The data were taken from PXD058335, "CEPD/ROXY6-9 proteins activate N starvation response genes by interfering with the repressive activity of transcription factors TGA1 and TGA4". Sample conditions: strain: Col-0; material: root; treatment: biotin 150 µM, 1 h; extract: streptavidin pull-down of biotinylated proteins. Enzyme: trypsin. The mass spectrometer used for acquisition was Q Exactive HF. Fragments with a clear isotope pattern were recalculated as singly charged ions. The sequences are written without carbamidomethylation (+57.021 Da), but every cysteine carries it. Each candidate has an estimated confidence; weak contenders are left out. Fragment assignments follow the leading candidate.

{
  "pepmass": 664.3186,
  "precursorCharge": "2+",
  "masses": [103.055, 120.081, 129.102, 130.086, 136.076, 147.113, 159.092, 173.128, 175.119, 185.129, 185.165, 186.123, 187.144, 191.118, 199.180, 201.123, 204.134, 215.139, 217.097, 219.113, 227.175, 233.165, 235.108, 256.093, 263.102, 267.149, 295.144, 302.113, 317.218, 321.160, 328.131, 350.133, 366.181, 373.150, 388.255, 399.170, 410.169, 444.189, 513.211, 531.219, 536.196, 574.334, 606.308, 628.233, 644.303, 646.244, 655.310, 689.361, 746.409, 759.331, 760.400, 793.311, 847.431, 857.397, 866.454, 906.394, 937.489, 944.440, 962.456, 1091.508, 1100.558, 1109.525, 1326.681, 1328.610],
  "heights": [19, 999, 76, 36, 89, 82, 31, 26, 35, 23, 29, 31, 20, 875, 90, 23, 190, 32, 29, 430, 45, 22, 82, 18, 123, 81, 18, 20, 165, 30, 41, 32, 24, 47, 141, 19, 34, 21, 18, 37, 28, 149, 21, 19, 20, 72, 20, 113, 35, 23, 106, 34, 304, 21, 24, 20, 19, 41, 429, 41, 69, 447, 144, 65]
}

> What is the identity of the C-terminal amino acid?
That is lysine (K).

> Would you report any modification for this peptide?
No.

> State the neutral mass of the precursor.
The expression (m/z − 1.00728) × 2 evaluates to 1326.623 Da.

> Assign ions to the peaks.
y1 +K (147.11), y2 +G (204.13), y3 +L (317.22), y4 +A (388.26), y5 +W (574.33), y6 +D (689.36), y7 +A (760.40), y8 +S (847.43), y9 +D (962.46), y10 +F (1109.53), b2 +AF (219.11), b3 +F (366.18), y1-H2O (129.10), y1-NH3 (130.09), y2-H2O (186.12), y9-H2O (944.44), y10-H2O (1091.51), a2 (191.12), p-H2O(2+) (655.31), int. AL (185.13), int. FD-CO (235.11), int. FD (263.10), int. FF-CO (267.15), int. FF (295.14), int. DW (302.11), int. FDS (350.13), int. ADW (373.15), int. FFD (410.17), int. ADWA (444.19), F immonium (120.08), W immonium (159.09)

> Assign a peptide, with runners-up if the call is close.
AFFDSADWALGK (confident, 99%)

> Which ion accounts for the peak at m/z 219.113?
m/z 219.113 = b2; the first 2 residues (AF), charge 1+.

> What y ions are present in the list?
y1, y2, y3, y4, y5, y6, y7, y8, y9 and y10.

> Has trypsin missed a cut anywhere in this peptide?
It has none.